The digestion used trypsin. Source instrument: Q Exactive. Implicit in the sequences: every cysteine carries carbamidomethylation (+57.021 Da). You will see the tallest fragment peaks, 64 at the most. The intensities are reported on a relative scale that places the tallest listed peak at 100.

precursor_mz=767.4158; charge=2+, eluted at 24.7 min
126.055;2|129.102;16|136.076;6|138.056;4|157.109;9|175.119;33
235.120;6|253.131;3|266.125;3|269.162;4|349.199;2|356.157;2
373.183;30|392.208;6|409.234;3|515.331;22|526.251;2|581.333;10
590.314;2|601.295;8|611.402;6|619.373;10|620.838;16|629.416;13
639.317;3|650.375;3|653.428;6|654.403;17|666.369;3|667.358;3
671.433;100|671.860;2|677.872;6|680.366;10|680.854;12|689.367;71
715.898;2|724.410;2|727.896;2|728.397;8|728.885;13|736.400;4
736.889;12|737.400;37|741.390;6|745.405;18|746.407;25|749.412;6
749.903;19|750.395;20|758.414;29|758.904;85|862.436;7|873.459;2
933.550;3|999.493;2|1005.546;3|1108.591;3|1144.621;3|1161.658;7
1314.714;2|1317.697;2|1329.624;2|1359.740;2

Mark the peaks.
175.119: y1; 409.234: y3; 619.373: y5; 933.550: y8; 1161.658: y10; 581.333: y10^2; 689.367: y12^2; 373.183: b3; 601.295: b5; 1359.740: b12; 680.366: b12^2; 157.109: y1-18; 392.208: y3-17; 1144.621: y10-17; 680.854: y12-17^2; 356.157: b3-17; 1108.591: b10-17; 671.860: b12-17^2; 758.414: parent-18^2; 758.904: parent-17^2; 235.120: PH internal

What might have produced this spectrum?
RTDVETGRPLPHR (prob. 0.99)

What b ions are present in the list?
b3, b5 and b12.